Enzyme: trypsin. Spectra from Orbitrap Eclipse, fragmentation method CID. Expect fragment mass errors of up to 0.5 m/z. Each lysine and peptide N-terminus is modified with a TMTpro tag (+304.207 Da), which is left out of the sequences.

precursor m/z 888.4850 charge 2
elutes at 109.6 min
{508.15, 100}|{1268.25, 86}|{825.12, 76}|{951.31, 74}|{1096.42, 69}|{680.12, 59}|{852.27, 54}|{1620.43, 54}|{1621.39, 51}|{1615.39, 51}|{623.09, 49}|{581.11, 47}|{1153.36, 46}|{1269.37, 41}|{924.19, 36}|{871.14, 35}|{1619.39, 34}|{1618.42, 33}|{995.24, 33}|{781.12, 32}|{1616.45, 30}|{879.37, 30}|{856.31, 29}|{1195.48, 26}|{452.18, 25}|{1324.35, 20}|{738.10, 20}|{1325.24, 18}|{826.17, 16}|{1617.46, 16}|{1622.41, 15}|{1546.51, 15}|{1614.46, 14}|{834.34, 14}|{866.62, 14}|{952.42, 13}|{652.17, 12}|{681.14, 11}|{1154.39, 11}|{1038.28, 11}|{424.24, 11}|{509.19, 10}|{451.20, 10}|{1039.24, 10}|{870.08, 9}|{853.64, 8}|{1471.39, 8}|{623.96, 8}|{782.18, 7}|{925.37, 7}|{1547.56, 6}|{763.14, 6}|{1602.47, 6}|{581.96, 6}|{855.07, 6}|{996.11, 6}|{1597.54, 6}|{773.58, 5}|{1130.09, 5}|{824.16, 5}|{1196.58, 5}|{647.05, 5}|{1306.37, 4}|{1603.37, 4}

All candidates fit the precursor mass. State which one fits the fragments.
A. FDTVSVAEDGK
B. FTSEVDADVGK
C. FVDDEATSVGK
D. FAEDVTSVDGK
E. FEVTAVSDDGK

E, that is, FEVTAVSDDGK. Matching the b and y ions to the spectrum gives 8 for A, 6 for B, 9 for C, 10 for D and 19 for E.

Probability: 99%
Fragment assignments: y2 (508.15), b9 (1268.25), y5 (825.12), b6 (951.31), y8 (1096.42), b3 (680.12), b5 (852.27), y3 (623.09), b2 (581.11), b8 (1153.36), b9 isotope (1269.37), y6 (924.19), y7 (995.24), b4 (781.12), precursor-H2O(2+) (879.37), y9 (1195.48), b1 (452.18), y10 (1324.35), y4 (738.10), y10 isotope (1325.24), y5 isotope (826.17), b5-H2O (834.34), b6 isotope (952.42), a3 (652.17), b3 isotope (681.14), b8 isotope (1154.39), b7 (1038.28), a1 (424.24), y2 isotope (509.19), y1 (451.20), y3 isotope (623.96), b4 isotope (782.18), y6 isotope (925.37), b4-H2O (763.14), b2 isotope (581.96), y7 isotope (996.11), a5 (824.16), y9 isotope (1196.58), y10-H2O (1306.37)